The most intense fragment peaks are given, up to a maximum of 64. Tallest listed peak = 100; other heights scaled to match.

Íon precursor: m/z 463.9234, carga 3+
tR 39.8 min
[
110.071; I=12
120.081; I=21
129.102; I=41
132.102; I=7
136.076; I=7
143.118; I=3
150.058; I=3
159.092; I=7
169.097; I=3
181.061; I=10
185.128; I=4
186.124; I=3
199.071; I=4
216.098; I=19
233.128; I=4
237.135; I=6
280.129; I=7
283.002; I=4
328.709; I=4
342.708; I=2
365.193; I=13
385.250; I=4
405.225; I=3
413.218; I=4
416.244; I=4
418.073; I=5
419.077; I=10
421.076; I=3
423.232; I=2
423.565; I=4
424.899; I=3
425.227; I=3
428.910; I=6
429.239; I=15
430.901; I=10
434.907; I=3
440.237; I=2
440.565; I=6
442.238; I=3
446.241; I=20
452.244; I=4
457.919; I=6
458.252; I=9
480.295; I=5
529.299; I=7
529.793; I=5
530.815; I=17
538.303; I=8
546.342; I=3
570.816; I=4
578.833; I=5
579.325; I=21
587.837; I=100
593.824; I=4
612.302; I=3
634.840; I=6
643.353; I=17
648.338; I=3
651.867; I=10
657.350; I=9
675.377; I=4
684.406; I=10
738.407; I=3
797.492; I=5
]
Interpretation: SQNTKRESGRKV 99%
Modifications: none
Explained intensity: 41%
Protein: T-complex protein 1 subunit gamma (CCT3, P49368)
Protein positions: 11-22
Taxon: Homo sapiens
Peak annotations:
b2-NH3: 199.071
b2: 216.098
y3-NH3: 385.250
y7 2+: 416.244
p-H2O 3+: 457.919
p-NH3 3+: 458.252
y8 2+: 480.295
y9 2+: 530.815
y5: 546.342
y10-H2O 2+: 578.833
y10-NH3 2+: 579.325
y10 2+: 587.837
y11-NH3 2+: 643.353
y11 2+: 651.867
y6: 675.377

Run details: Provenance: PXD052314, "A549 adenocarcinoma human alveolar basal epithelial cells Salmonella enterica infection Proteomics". Organisms in this study: Escherichia coli and Homo sapiens. The sample: strain: A549; material: cells. Protease: none. How were the spectra acquired? On Orbitrap Exploris 480, using HCD.